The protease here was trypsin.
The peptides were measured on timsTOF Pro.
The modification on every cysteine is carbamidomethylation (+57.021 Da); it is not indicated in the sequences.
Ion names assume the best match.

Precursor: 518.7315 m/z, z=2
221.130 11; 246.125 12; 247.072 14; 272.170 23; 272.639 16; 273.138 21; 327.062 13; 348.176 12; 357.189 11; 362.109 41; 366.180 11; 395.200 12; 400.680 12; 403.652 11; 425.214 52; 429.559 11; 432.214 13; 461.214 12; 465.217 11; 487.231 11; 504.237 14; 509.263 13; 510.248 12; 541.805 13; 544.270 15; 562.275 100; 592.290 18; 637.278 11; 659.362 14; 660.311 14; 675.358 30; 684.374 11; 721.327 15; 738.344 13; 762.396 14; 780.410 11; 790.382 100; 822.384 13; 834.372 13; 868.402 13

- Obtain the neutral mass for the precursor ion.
  First m/z − 1.00728, then × 2: 1035.448 Da.

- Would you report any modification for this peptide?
  No, none to report.

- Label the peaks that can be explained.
  y6 at 790.382, y4 at 562.275, y3 at 425.214, b3 at 362.109, y5 at 675.358, y4-H2O 2+ at 272.639, y4-H2O at 544.270, b2 at 247.072, y7 2+ at 461.214, int. DIH at 366.180

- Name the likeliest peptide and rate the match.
  DMDIHSYR [0.99]

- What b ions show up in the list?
  b2 and b3.